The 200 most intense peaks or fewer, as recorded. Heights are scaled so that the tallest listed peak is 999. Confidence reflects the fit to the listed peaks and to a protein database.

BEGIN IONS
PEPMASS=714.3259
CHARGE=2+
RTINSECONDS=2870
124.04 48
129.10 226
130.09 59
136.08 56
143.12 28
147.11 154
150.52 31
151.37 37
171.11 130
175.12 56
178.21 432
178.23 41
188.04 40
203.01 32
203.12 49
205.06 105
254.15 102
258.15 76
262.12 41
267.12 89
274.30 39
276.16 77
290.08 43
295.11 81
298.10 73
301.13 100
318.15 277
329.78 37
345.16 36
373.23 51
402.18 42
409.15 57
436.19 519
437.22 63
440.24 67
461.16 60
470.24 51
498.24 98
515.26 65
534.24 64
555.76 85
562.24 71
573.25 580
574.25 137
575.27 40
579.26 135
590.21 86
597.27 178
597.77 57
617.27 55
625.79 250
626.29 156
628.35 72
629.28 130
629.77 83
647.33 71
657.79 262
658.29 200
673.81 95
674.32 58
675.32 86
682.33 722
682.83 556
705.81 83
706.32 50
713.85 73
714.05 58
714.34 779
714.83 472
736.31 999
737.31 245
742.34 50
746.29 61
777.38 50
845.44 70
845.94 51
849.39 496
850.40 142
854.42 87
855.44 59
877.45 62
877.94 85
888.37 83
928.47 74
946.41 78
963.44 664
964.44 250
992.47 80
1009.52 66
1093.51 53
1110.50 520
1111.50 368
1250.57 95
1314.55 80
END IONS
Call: LGM(+15.99)FNIYHC(+57.02)EK
Confidence: 99%
Other possibilities: none
Chemical formula: C63H94N16O18S2
Monoisotopic mass: 1426.6373 Da
Precursor error: -0.1 ppm
Matched intensity: 72%
Bond coverage: 10 of 10
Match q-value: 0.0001
Peak identities: y1 at 147.11, y2 at 276.16, y3 at 436.19, y4 at 573.25, y5 at 736.31, y6 at 849.39, y7 at 963.44, y8 at 1110.50, y8++ at 555.76, y9++ at 629.28, y10 at 1314.55, y10++ at 657.79, b2 at 171.11, b3 at 318.15, b5 at 579.26, b8 at 992.47, y1-H2O at 129.10, y1-NH3 at 130.09, y2-H2O at 258.15, y7-NH3 at 946.41, y9-CH4SO++ at 597.27, y10-CH4SO at 1250.57, y10-CH4SO++ at 625.79, b3-CH4SO at 254.15, b5-CH4SO at 515.26, b5-NH3 at 562.24, b6-CH4SO at 628.35, b6-NH3 at 675.32, b8-CH4SO at 928.47, a2 at 143.12, prec-CH4SO++ at 682.33, prec-NH3++ at 705.81, int GM(+15.99) at 205.06, int FN at 262.12, int M(+15.99)F-CO at 267.12, int C(+57.02)E at 290.08, int M(+15.99)F at 295.11, int HC(+57.02) at 298.10, int YH at 301.13, int YHC(+57.02) at 461.16, int IYHC(+57.02) at 574.25, int YHC(+57.02)E at 590.21, Y immonium at 136.08, y9-CH4SO++ 13C at 597.77, y10-CH4SO++ 13C at 626.29, y10++ 13C at 658.29, prec-CH4SO++ 13C at 682.83, prec-NH3++ 13C at 706.32, y5 13C at 737.31, y6 13C at 850.40, y7 13C at 964.44, y8 13C at 1111.50

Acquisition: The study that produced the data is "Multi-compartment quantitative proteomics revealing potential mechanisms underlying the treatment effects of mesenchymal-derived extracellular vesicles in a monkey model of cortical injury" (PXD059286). Material from Macaca mulatta was analysed. Sample details: material: depleted plasma; health: cortical injury of primary motor cortex; time: 14 days after injury (before second infusion). The peptides result from digestion with trypsin. Spectra from Orbitrap Fusion Lumos, fragmentation method HCD.